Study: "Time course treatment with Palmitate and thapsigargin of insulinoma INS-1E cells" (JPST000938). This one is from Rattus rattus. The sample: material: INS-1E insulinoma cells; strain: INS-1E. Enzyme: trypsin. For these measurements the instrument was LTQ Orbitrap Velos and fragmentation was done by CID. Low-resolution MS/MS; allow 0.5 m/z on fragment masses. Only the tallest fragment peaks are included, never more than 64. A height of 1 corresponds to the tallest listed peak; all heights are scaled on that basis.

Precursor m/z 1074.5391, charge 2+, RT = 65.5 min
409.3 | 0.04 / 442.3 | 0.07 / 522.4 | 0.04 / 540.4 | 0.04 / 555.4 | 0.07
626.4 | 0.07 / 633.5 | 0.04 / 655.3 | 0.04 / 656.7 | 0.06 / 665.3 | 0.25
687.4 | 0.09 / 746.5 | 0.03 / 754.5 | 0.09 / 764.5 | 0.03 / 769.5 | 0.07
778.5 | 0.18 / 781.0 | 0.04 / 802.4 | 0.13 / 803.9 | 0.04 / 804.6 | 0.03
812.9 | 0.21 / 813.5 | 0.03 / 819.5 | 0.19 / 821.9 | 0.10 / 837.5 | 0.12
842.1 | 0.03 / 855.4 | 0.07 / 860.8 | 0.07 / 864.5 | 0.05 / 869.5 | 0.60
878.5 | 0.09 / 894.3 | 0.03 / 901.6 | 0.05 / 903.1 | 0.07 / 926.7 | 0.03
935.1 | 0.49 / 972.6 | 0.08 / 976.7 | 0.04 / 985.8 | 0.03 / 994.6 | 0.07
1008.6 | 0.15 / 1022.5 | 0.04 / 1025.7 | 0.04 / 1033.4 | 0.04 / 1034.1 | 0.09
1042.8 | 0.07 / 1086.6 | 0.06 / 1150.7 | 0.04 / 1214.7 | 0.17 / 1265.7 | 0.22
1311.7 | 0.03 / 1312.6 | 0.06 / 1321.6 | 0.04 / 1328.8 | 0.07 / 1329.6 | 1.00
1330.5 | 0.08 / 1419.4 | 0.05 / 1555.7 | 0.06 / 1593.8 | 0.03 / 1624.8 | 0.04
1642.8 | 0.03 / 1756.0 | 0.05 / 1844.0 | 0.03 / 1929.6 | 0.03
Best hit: [iTRAQ8plex]-HIAQM[Oxidation]ANQDPESILFN - near certain
Chemical formula: C86[13C]7H146N25[15N]O30S
Monoisotopic mass: 2147.0624 Da
Precursor mass error: +0.6 ppm
Share of listed intensity explained: 69%
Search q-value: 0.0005
From protein: H(+)/Cl(-) exchange transporter 5 (Clcn5, P51796)
Peaks accounted for:
409.3 | 0.04 = ? / 442.3 | 0.07 = b1 / 522.4 | 0.04 = ? / 540.4 | 0.04 = ? / 555.4 | 0.07 = b2
626.4 | 0.07 = b3 / 633.5 | 0.04 = ? / 655.3 | 0.04 = ? / 656.7 | 0.06 = ? / 665.3 | 0.25 = b9^2
687.4 | 0.09 = ? / 746.5 | 0.03 = ? / 754.5 | 0.09 = b4 / 764.5 | 0.03 = ? / 769.5 | 0.07 = ?
778.5 | 0.18 = b11^2 / 781.0 | 0.04 = ? / 802.4 | 0.13 = y7-17 / 803.9 | 0.04 = ? / 804.6 | 0.03 = ?
812.9 | 0.21 = b12-18^2 / 813.5 | 0.03 = ? / 819.5 | 0.19 = y7 / 821.9 | 0.10 = b12^2 / 837.5 | 0.12 = ?
842.1 | 0.03 = ? / 855.4 | 0.07 = ? / 860.8 | 0.07 = ? / 864.5 | 0.05 = ? / 869.5 | 0.60 = b13-18^2
878.5 | 0.09 = b13^2 / 894.3 | 0.03 = ? / 901.6 | 0.05 = b5 / 903.1 | 0.07 = ? / 926.7 | 0.03 = ?
935.1 | 0.49 = b14^2 / 972.6 | 0.08 = b6 / 976.7 | 0.04 = ? / 985.8 | 0.03 = ? / 994.6 | 0.07 = ?
1008.6 | 0.15 = b15^2 / 1022.5 | 0.04 = ? / 1025.7 | 0.04 = ? / 1033.4 | 0.04 = ? / 1034.1 | 0.09 = ?
1042.8 | 0.07 = ? / 1086.6 | 0.06 = b7 / 1150.7 | 0.04 = ? / 1214.7 | 0.17 = b8 / 1265.7 | 0.22 = ?
1311.7 | 0.03 = b9-18 / 1312.6 | 0.06 = b9-17 / 1321.6 | 0.04 = ? / 1328.8 | 0.07 = ? / 1329.6 | 1.00 = b9
1330.5 | 0.08 = b9 13C / 1419.4 | 0.05 = ? / 1555.7 | 0.06 = b11 / 1593.8 | 0.03 = y14 / 1624.8 | 0.04 = b12-18
1642.8 | 0.03 = b12 / 1756.0 | 0.05 = b13 / 1844.0 | 0.03 = ? / 1929.6 | 0.03 = ?